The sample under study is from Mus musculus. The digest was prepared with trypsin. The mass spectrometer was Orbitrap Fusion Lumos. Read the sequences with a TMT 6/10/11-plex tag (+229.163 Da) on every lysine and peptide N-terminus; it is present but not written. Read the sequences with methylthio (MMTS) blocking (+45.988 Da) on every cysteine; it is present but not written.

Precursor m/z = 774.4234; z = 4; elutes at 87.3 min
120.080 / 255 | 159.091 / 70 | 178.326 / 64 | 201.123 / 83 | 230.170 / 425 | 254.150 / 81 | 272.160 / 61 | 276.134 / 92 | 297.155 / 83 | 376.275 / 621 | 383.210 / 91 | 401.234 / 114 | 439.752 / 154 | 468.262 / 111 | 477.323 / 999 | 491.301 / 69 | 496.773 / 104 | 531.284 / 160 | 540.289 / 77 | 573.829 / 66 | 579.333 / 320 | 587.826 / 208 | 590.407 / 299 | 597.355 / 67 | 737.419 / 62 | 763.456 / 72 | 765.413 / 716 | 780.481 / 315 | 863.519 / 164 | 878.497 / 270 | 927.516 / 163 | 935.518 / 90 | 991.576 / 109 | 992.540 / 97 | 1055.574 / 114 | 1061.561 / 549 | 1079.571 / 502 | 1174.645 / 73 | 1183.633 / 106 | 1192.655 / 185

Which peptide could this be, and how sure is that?
  YSVWIGGSILASLSTFQQM[Oxidation]W[Trp->Kynurenin]ITK: 90%

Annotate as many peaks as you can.
ion	m/z
y_1	376.275
y_2	477.323
y_3	590.407
y_4	780.481
y_5	927.516
y_6	1055.574
y_7	1183.633
b_3	579.333
b_4	765.413
b_5	878.497
b_6	935.518
b_7	992.540
b_8	1079.571
b_9	1192.655
y_4-17	763.456
y_5-64	863.519
y_6-64	991.576
b_8-18	1061.561
b_9-18	1174.645
a_4	737.419
internal SI	201.123
internal LAS-18	254.150
internal LAS	272.160
internal FQ	276.134
imm F	120.080
imm W	159.091
tag ion	230.170

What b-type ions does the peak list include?
b3, b4, b5, b6, b7, b8 and b9.